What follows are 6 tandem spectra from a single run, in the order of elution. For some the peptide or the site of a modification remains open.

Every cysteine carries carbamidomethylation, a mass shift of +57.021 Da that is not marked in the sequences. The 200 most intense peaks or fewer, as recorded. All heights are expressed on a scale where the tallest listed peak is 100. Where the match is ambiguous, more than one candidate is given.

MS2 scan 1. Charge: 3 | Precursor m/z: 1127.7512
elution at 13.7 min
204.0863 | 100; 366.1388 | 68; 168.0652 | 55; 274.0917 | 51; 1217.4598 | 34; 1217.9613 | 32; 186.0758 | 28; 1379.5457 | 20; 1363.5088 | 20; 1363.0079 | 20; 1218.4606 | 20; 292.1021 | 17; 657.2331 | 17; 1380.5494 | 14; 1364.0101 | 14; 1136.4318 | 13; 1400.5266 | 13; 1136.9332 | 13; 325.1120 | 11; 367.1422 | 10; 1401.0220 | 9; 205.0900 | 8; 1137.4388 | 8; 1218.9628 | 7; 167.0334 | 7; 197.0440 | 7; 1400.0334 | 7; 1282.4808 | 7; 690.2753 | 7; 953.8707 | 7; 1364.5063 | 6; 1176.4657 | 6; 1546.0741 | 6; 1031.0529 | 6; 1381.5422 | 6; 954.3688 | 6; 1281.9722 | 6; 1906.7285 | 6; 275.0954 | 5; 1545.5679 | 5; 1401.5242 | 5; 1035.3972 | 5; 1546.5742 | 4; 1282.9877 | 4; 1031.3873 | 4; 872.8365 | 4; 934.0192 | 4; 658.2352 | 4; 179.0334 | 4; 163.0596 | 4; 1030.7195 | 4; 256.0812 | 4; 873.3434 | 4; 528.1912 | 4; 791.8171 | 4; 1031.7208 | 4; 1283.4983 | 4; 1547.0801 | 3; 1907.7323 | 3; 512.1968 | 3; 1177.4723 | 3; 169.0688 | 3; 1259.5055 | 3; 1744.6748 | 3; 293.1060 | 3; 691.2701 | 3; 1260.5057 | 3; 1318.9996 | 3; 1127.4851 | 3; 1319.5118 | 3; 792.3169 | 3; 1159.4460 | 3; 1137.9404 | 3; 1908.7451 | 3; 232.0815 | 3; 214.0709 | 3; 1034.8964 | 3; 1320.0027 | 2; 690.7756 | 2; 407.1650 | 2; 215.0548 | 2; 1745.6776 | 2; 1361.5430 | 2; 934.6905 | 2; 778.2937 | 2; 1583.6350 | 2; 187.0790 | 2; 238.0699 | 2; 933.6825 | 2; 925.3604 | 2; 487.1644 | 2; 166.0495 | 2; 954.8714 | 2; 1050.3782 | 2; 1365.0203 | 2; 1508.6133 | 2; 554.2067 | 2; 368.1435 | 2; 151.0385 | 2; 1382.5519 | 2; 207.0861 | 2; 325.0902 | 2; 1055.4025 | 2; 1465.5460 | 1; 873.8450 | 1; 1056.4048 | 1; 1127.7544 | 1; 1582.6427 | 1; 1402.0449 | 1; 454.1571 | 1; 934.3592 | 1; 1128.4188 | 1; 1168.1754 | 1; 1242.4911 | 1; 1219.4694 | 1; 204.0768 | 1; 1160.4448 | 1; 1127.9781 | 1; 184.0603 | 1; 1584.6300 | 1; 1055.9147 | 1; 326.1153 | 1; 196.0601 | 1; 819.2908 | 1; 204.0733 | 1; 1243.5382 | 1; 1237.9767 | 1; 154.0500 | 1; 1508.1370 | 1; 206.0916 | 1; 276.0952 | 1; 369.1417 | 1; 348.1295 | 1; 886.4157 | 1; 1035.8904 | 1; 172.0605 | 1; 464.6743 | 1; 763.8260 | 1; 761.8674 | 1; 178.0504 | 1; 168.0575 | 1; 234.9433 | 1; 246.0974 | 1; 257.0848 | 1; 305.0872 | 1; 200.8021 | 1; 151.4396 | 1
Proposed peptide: HNFSHCCSK with an N-glycan of about 2205 Da, composition not settled - 90%
Explained peaks: {"554.21": "y4", "691.27": "y5", "778.29": "y6", "925.36": "y7", "168.07": "oxonium HexNAc-2H2O", "186.08": "oxonium HexNAc-H2O", "204.09": "oxonium HexNAc", "274.09": "oxonium NeuAc-H2O", "292.10": "oxonium NeuAc", "366.14": "oxonium HexHexNAc", "528.19": "oxonium Hex2HexNAc", "657.23": "oxonium HexHexNAcNeuAc", "690.28": "Y1^2", "791.82": "Y2^2", "872.84": "Y3^2", "953.87": "Y4^2", "1034.90": "Y5^2", "1176.47": "Y0", "1379.55": "Y1", "1582.64": "Y2", "1744.67": "Y3", "1906.73": "Y4", "1127.75": "prec^3", "169.07": "oxonium HexNAc-2H2O iso1", "187.08": "oxonium HexNAc-H2O iso1", "205.09": "oxonium HexNAc iso1", "206.09": "oxonium HexNAc iso2", "275.10": "oxonium NeuAc-H2O iso1", "293.11": "oxonium NeuAc iso1", "367.14": "oxonium HexHexNAc iso1", "368.14": "oxonium HexHexNAc iso2", "658.24": "oxonium HexHexNAcNeuAc iso1", "690.78": "Y1^2 iso1", "792.32": "Y2^2 iso1", "873.34": "Y3^2 iso1", "873.85": "Y3^2 iso2", "954.37": "Y4^2 iso1", "954.87": "Y4^2 iso2", "1035.40": "Y5^2 iso1", "1035.89": "Y5^2 iso2", "1177.47": "Y0 iso1", "1380.55": "Y1 iso1", "1381.54": "Y1 iso2", "1382.55": "Y1 iso3", "1583.64": "Y2 iso1", "1584.63": "Y2 iso2", "1745.68": "Y3 iso1", "1907.73": "Y4 iso1", "1908.75": "Y4 iso2"}

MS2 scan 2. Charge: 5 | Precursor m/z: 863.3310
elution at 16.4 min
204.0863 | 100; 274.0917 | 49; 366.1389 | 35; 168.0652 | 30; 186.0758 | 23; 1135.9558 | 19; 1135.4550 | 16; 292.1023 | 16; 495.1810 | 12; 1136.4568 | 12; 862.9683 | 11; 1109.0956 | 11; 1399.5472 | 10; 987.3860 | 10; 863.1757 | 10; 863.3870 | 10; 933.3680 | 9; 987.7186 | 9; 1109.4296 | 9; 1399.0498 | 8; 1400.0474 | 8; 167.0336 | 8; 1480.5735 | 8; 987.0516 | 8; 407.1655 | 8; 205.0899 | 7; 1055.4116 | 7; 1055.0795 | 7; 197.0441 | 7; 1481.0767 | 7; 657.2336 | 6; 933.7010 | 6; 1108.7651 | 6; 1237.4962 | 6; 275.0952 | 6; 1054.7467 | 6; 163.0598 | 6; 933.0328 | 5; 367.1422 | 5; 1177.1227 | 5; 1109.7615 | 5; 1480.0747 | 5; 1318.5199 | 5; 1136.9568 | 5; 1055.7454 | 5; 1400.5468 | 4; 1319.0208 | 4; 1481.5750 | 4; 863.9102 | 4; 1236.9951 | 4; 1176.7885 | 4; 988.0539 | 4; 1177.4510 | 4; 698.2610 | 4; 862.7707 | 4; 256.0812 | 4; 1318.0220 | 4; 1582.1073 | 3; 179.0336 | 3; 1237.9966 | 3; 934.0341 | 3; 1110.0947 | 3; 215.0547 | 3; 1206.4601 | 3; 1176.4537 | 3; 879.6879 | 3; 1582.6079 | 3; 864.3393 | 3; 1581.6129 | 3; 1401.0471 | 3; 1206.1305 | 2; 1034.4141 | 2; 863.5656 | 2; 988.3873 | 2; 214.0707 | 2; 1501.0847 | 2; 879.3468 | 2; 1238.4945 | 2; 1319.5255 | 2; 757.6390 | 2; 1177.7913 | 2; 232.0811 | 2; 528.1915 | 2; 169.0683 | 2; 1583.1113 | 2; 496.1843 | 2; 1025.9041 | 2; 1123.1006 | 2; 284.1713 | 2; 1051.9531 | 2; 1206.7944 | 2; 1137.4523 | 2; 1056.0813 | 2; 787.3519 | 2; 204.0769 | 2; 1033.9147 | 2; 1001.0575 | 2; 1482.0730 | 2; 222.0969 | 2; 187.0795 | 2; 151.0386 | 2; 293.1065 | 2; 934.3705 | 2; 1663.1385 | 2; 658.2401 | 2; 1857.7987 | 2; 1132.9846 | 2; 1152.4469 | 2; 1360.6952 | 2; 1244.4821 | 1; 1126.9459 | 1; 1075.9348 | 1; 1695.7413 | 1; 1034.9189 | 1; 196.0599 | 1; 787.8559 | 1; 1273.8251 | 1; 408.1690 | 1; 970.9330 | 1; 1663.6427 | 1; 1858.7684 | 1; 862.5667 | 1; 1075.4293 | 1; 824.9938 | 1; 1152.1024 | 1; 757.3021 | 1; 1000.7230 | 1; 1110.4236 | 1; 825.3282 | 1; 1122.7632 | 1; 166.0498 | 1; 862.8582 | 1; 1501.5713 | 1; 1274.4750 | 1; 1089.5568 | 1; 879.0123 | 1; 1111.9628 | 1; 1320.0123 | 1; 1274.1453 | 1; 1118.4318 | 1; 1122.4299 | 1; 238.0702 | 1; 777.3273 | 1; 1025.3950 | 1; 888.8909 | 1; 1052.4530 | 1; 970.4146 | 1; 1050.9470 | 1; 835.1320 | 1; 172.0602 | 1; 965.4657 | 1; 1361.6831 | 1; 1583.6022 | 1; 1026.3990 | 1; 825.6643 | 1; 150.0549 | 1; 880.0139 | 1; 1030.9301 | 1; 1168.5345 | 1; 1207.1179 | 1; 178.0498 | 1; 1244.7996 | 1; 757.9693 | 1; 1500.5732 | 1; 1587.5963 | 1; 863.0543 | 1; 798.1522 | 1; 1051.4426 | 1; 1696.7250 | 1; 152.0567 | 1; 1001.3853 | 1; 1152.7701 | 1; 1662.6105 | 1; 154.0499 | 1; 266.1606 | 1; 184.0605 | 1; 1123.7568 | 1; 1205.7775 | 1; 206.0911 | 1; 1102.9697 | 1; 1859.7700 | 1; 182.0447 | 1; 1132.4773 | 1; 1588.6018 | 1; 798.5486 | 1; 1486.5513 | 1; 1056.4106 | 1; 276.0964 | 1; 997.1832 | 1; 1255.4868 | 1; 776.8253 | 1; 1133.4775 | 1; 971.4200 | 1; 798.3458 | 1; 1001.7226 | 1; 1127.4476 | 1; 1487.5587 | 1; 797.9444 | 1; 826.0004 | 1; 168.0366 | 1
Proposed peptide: no peptide assigned

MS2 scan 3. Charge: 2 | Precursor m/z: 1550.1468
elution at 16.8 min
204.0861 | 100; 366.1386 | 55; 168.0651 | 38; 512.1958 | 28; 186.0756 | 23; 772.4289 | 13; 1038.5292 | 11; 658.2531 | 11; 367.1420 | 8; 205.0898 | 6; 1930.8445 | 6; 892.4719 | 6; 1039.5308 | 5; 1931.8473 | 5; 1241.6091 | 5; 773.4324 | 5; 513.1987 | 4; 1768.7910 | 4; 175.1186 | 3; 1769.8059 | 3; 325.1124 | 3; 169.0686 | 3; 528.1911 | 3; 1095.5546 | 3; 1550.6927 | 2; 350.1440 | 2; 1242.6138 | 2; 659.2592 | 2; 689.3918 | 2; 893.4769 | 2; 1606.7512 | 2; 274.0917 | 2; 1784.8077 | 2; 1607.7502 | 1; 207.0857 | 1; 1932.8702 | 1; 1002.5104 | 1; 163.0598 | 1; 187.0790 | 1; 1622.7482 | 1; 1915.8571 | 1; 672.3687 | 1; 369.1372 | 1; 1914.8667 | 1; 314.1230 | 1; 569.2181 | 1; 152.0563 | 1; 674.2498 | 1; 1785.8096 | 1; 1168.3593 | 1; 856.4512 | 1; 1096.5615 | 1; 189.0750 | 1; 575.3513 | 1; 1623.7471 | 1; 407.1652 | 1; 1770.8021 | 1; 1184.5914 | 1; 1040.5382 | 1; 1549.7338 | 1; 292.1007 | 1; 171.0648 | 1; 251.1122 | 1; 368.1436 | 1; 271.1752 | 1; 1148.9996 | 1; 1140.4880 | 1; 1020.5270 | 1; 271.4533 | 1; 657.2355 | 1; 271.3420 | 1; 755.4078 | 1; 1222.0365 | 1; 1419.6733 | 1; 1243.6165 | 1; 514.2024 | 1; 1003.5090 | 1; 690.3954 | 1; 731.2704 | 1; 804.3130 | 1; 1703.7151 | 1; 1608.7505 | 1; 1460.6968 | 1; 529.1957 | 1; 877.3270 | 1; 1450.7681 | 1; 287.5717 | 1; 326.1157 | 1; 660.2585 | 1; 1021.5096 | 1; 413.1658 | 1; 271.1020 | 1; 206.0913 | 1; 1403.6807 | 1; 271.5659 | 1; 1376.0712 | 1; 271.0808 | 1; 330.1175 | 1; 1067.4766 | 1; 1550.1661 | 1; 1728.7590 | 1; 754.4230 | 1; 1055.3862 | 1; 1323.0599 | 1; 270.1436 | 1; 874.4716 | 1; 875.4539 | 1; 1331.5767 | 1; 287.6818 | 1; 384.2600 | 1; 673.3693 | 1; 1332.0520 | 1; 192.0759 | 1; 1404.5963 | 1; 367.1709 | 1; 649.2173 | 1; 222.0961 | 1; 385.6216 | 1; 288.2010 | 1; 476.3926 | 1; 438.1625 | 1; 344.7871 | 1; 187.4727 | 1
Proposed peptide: no confident match

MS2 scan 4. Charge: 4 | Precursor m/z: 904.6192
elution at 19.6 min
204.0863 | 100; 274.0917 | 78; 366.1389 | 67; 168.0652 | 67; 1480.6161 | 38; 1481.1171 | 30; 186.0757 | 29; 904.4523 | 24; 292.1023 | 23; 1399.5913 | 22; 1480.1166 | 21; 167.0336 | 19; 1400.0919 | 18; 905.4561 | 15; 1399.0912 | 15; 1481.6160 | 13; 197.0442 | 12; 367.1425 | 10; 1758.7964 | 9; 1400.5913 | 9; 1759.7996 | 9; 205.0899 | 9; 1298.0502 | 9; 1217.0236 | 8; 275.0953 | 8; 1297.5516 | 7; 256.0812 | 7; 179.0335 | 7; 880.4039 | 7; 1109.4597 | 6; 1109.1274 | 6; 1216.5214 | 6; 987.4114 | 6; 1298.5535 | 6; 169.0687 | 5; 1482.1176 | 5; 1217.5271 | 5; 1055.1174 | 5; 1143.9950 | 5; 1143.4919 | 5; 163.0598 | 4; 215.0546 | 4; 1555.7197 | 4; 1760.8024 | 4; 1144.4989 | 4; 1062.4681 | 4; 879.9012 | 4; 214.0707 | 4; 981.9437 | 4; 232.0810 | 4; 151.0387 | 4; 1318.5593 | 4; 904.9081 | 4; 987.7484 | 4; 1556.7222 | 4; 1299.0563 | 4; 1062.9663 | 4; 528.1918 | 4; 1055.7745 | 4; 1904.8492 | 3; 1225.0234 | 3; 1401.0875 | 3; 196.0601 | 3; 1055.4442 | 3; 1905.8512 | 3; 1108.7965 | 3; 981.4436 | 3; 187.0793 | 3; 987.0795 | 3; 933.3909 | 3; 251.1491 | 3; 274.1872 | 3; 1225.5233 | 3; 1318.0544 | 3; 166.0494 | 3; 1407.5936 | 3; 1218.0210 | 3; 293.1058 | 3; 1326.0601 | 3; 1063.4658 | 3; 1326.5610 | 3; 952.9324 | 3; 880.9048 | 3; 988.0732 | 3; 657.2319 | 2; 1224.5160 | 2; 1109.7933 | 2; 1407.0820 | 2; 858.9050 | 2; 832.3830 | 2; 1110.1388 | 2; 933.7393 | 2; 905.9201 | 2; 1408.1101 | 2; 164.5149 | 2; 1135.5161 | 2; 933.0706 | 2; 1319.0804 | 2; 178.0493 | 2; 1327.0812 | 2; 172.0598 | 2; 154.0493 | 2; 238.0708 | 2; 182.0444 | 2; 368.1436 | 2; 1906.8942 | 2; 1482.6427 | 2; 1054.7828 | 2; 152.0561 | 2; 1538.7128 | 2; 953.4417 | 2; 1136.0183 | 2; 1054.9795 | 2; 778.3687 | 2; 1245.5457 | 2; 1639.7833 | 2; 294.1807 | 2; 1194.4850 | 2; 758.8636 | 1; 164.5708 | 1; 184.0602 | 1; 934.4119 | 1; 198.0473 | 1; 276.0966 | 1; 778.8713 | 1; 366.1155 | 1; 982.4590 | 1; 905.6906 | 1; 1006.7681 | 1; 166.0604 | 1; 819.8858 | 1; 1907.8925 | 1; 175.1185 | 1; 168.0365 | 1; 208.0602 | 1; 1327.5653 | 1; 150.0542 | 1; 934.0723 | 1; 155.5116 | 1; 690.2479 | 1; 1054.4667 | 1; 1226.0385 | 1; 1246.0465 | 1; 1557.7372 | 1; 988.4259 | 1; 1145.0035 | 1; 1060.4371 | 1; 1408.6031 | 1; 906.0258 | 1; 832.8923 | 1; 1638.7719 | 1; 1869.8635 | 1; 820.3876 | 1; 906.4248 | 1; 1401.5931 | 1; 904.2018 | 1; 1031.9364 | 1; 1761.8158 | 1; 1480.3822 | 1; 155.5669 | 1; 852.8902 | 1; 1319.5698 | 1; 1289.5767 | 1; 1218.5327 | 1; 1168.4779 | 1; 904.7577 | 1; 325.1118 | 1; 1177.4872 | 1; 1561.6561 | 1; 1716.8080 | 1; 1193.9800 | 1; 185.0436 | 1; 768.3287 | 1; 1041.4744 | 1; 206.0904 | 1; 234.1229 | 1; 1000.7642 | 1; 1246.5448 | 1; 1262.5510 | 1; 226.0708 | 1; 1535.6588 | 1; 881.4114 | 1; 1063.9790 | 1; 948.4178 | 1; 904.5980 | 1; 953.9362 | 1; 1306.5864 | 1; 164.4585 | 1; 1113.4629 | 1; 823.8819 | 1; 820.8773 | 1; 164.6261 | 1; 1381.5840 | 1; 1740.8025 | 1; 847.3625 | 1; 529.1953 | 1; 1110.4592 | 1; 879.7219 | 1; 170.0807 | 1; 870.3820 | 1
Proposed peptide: LHKDN[+2059.7349]TTCYEFK - 90%
Precursor mass error: -0.3 ppm | Cleavages seen: 3 of 11
Explained peaks: {"294.18": "y2", "1062.47": "y8", "251.15": "b2", "168.07": "oxonium HexNAc-2H2O", "186.08": "oxonium HexNAc-H2O", "204.09": "oxonium HexNAc", "274.09": "oxonium NeuAc-H2O", "292.10": "oxonium NeuAc", "366.14": "oxonium HexHexNAc", "528.19": "oxonium Hex2HexNAc", "657.23": "oxonium HexHexNAcNeuAc", "778.37": "Y0^2", "879.90": "Y1^2", "952.93": "Y1+Fuc^2", "981.44": "Y2^2", "1054.47": "Y2+Fuc^2", "1143.49": "Y4^2", "1224.52": "Y5^2", "1555.72": "Y0", "1758.80": "Y1", "1904.85": "Y1+Fuc", "169.07": "oxonium HexNAc-2H2O iso1", "187.08": "oxonium HexNAc-H2O iso1", "205.09": "oxonium HexNAc iso1", "275.10": "oxonium NeuAc-H2O iso1", "276.10": "oxonium NeuAc-H2O iso2", "293.11": "oxonium NeuAc iso1", "367.14": "oxonium HexHexNAc iso1", "368.14": "oxonium HexHexNAc iso2", "529.20": "oxonium Hex2HexNAc iso1", "778.87": "Y0^2 iso1", "880.40": "Y1^2 iso1", "880.90": "Y1^2 iso2", "881.41": "Y1^2 iso3", "953.44": "Y1+Fuc^2 iso1", "953.94": "Y1+Fuc^2 iso2", "981.94": "Y2^2 iso1", "1063.47": "y8 iso1", "1144.00": "Y4^2 iso1", "1144.50": "Y4^2 iso2", "1145.00": "Y4^2 iso3", "1225.02": "Y5^2 iso1", "1225.52": "Y5^2 iso2", "1556.72": "Y0 iso1", "1557.74": "Y0 iso2", "1759.80": "Y1 iso1", "1760.80": "Y1 iso2", "1761.82": "Y1 iso3", "1905.85": "Y1+Fuc iso1"}

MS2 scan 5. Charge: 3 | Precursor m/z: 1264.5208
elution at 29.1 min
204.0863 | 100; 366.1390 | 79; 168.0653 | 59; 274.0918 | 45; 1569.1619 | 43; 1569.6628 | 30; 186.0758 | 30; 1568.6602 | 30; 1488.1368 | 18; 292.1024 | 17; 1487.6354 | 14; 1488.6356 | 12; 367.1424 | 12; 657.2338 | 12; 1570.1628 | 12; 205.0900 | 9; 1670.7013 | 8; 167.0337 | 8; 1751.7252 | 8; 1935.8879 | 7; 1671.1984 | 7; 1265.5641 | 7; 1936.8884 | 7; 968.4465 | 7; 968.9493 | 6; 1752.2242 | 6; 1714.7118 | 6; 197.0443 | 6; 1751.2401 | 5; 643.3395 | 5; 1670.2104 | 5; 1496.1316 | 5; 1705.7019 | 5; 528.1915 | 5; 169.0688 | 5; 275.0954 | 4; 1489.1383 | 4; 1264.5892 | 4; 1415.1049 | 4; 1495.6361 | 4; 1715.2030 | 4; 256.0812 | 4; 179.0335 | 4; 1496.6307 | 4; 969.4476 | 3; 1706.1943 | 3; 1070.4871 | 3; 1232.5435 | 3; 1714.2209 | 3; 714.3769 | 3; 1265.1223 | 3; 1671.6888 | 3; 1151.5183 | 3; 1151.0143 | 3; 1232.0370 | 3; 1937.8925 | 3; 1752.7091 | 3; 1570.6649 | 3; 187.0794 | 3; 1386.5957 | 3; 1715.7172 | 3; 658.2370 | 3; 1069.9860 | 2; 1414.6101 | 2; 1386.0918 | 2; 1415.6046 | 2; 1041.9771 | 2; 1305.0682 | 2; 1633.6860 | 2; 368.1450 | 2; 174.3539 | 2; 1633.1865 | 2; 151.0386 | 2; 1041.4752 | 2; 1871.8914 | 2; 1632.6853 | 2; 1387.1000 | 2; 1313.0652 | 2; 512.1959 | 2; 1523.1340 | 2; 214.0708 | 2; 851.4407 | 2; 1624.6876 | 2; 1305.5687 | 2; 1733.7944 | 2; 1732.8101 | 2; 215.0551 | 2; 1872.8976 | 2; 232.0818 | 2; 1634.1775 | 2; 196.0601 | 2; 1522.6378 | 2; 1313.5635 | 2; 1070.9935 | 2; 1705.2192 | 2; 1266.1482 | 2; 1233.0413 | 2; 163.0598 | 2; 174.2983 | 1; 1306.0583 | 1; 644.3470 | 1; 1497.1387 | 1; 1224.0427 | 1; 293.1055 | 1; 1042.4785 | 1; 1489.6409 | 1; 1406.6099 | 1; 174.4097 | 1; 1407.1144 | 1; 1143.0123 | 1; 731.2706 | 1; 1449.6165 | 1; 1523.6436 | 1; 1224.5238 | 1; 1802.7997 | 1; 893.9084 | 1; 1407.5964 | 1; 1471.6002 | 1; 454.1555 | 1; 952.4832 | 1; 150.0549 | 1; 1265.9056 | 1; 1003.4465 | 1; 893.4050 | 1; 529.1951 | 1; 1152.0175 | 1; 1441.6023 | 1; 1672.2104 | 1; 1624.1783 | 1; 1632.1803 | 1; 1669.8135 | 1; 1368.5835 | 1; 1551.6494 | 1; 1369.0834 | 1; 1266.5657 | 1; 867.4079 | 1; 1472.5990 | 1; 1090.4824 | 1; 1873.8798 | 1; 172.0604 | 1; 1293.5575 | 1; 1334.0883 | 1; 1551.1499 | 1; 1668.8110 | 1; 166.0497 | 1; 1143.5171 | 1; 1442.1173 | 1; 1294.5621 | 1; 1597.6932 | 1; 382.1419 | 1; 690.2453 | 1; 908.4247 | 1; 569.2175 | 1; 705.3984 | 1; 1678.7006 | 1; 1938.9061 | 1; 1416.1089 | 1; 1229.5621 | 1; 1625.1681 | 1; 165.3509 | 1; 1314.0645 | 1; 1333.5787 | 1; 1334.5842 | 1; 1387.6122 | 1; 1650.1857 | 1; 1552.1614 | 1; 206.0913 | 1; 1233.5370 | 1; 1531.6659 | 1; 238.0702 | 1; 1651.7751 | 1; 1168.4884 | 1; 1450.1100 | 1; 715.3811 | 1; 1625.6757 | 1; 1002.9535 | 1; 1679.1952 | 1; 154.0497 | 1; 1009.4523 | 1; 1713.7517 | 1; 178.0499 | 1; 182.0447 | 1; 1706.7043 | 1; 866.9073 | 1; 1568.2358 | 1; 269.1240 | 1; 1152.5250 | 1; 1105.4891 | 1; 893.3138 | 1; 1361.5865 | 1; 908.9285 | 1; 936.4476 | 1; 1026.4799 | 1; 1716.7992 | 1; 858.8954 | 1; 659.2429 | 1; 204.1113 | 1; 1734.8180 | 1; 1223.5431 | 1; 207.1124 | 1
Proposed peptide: unassigned

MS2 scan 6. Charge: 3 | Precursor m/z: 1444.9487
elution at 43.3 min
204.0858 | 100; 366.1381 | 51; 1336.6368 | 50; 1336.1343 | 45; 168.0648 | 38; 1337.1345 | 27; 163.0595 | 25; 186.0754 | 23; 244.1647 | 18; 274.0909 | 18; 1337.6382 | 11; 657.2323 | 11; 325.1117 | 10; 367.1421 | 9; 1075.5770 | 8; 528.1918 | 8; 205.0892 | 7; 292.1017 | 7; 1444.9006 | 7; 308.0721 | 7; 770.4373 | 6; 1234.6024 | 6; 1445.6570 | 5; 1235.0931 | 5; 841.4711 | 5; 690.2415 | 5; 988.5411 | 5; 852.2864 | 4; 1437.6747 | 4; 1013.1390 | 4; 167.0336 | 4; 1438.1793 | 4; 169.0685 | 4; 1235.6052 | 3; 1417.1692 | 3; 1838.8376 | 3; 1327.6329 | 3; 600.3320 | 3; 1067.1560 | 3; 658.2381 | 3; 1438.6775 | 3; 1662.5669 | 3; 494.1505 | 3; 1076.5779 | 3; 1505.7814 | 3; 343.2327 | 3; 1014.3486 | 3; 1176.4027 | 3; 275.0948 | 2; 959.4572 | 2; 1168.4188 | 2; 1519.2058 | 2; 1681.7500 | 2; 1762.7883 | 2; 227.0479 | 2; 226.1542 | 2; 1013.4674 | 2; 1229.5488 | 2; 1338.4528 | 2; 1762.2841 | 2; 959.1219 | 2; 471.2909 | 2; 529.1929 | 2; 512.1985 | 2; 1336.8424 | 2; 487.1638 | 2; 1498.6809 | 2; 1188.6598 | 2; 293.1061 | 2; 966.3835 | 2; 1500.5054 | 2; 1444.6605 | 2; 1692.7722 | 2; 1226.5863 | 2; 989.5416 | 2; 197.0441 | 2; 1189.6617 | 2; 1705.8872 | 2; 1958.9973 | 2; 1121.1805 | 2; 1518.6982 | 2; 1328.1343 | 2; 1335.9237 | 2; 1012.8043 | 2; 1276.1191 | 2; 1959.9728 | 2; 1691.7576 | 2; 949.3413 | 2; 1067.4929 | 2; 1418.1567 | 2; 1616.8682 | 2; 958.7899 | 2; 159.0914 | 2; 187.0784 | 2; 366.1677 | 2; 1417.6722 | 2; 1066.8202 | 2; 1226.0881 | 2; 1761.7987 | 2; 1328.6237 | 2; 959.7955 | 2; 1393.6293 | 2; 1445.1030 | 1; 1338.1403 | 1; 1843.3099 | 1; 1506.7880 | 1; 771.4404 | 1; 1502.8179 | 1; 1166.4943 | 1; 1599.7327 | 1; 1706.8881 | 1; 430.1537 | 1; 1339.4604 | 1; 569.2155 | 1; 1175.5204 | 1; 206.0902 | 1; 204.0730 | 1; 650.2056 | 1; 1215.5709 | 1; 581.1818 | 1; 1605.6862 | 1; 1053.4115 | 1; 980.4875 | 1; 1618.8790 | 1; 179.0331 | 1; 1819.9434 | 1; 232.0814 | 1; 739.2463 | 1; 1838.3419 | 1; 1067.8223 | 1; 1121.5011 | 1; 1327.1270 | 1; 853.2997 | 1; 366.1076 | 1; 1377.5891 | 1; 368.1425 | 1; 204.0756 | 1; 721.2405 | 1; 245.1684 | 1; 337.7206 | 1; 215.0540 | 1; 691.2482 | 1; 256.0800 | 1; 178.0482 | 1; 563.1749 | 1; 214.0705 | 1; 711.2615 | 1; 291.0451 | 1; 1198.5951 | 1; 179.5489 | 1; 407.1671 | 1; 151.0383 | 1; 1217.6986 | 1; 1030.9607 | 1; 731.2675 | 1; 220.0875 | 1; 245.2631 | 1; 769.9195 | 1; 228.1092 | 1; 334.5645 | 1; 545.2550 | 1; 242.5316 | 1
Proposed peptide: CM[+15.9949]WSSALNSLNLSFAGLEQVPK carrying about 1865 Da of N-glycan of unsettled composition - 90%
Explained peaks: {"244.16": "y2", "343.23": "y3", "471.29": "y4", "600.33": "y5", "770.44": "y7", "841.47": "y8", "988.54": "y9", "1075.58": "y10", "1188.66": "y11", "1502.82": "y14", "1616.87": "y15", "308.07": "b2", "494.15": "b3", "581.18": "b4", "739.25": "b6", "966.38": "b8", "1053.41": "b9", "1166.49": "b10", "1393.63": "b12", "226.15": "y2-H2O", "430.15": "b3-CH4SO", "563.17": "b4-H2O", "650.21": "b5-H2O", "721.24": "b6-H2O", "949.34": "b8-NH3", "711.26": "a6", "168.06": "oxonium HexNAc-2H2O", "186.08": "oxonium HexNAc-H2O", "204.09": "oxonium HexNAc", "366.14": "oxonium HexHexNAc", "528.19": "oxonium Hex2HexNAc", "958.79": "Y2^3", "1012.80": "Y3^3", "1066.82": "Y4^3", "1234.60": "Y0^2", "1336.13": "Y1^2", "1437.67": "Y2^2", "1518.70": "Y3^2", "1599.73": "Y4^2", "159.09": "imm. W", "169.07": "oxonium HexNAc-2H2O iso1", "187.08": "oxonium HexNAc-H2O iso1", "205.09": "oxonium HexNAc iso1", "206.09": "oxonium HexNAc iso2", "245.17": "y2 iso1", "367.14": "oxonium HexHexNAc iso1", "368.14": "oxonium HexHexNAc iso2", "529.19": "oxonium Hex2HexNAc iso1", "771.44": "y7 iso1", "959.12": "Y2^3 iso1", "959.46": "Y2^3 iso2", "959.80": "Y2^3 iso3", "989.54": "y9 iso1", "1013.14": "Y3^3 iso1", "1013.47": "Y3^3 iso2", "1067.16": "Y4^3 iso1", "1067.49": "Y4^3 iso2", "1067.82": "Y4^3 iso3", "1076.58": "y10 iso1", "1189.66": "y11 iso1", "1336.64": "Y1^2 iso1", "1337.13": "Y1^2 iso2", "1337.64": "Y1^2 iso3", "1438.18": "Y2^2 iso1", "1438.68": "Y2^2 iso2", "1519.21": "Y3^2 iso1"}

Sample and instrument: Cleavage enzyme: trypsin. Precursors were fragmented using HCD.